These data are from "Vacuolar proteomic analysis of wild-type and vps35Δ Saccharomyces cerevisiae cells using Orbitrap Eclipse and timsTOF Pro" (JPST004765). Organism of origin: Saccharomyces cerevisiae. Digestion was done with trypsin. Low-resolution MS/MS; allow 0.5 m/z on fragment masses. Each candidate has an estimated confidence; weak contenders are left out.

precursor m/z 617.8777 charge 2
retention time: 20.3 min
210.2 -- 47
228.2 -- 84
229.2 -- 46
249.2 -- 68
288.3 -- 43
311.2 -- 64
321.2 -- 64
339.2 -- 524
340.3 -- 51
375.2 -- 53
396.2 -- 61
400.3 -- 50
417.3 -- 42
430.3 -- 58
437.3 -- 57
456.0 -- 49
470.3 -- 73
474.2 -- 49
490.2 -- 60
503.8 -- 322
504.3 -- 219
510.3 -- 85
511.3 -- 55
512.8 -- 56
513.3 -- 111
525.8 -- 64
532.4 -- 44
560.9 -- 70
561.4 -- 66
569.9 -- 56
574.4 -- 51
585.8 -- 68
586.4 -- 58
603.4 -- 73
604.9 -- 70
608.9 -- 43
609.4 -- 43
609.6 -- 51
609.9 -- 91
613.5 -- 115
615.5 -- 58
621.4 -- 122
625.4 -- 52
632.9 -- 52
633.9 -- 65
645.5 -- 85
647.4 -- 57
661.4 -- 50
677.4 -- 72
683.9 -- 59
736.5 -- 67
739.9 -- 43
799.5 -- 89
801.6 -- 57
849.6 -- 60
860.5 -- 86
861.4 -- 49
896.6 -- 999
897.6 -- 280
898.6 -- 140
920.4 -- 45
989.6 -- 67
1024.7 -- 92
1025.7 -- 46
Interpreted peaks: 613.5: y5; 799.5: y7 +GE; 400.3: y7^2; 896.6: y8 +P; 1024.7: y9 +Q; 512.8: y9^2; 339.2: b3 +PLQ; 503.8: y9-H2O^2; 321.2: b3-H2O; 311.2: a3; 897.6: y8 isotope; 1025.7: y9 isotope
Candidate sequences:
1) PLQPGELILVR, probability 0.35
2) something unlisted, probability 0.65